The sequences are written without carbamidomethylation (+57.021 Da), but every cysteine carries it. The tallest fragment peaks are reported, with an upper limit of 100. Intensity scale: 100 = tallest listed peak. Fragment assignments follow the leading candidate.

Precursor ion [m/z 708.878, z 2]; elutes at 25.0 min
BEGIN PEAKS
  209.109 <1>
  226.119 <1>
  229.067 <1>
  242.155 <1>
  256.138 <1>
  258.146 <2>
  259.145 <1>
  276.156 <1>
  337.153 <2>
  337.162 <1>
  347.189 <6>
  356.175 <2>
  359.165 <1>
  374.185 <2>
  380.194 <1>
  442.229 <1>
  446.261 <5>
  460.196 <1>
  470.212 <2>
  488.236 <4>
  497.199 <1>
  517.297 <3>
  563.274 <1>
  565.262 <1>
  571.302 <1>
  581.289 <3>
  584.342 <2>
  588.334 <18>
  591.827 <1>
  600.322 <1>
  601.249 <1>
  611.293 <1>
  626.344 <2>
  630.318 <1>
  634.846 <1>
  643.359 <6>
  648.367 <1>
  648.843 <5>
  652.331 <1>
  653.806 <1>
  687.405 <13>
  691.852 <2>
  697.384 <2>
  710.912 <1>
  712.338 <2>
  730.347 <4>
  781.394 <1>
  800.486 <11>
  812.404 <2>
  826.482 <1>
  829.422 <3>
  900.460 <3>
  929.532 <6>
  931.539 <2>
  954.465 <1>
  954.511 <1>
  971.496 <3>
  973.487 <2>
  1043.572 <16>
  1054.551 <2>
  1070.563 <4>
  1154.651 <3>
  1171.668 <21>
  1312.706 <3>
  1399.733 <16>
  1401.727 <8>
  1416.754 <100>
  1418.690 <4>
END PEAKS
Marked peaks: b2-NH3 (229.067) | y2-H2O (258.146) | y2 (276.156) | y3 (347.189) | b3-H2O (356.175) | b3 (374.185) | y4 (446.261) | b4-H2O (470.212) | y5 (517.297) | b11++ (571.302) | y6 (588.334) | y12-NH3++ (634.846) | y12++ (643.359) | y7 (687.405) | b6-H2O (712.338) | b6 (730.347) | y8 (800.486) | b7-NH3 (812.404) | b7 (829.422) | b8 (900.460) | y9 (929.532) | b9-NH3 (954.465) | b9 (971.496) | y10 (1043.572) | b10 (1070.563) | y11-NH3 (1154.651) | y11 (1171.668) | p (1416.754)
Candidate sequences:
  MNKNELVAAVAEK (confident)
Monoisotopic mass: 1415.7442 Da
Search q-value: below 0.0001
Species: Brucella abortus
Measured neutral mass: 1415.741 Da
Residues the ladder does not order: E12-K13

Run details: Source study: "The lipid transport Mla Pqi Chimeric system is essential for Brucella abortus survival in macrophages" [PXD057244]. Sample: Brucella abortus. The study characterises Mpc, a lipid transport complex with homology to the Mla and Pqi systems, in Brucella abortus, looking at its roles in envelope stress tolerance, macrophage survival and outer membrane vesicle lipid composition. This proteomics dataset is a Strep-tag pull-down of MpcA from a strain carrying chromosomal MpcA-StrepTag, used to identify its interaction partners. Experimental condition: material: cell lysate; extract: Strep-tag affinity pull-down of MpcA (MagStrep XT beads). Peptides were generated by digestion with trypsin. Instrument of acquisition: timsTOF Pro.